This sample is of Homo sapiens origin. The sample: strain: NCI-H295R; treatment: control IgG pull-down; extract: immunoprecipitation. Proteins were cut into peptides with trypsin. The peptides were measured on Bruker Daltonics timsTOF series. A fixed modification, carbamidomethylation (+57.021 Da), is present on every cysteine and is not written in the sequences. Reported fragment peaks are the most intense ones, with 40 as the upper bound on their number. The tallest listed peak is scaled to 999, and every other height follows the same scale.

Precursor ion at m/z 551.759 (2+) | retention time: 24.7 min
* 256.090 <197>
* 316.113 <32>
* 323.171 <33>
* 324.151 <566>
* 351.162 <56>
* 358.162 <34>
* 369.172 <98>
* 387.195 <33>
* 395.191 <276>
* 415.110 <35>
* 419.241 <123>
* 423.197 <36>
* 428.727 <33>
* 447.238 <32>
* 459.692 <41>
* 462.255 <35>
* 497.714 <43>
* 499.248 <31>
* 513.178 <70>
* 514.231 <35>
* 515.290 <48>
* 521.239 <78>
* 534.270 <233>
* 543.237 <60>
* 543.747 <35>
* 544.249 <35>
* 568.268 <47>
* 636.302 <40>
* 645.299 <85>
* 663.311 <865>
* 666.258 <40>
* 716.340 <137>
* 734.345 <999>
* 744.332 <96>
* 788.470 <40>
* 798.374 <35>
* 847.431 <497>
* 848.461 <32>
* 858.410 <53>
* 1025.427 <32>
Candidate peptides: {"(+26)-DNLAEDIMR": 0.75}
Matched peaks:
ion	m/z
y6	734.345
y5	663.311
y7	847.431
y4	534.270
b2	256.090
y6-H2O	716.340
y3	419.241
b3	369.172
y5-H2O	645.299
p-NH3 2+	543.237
b3-H2O	351.162
b6-H2O	666.258
int AED	316.113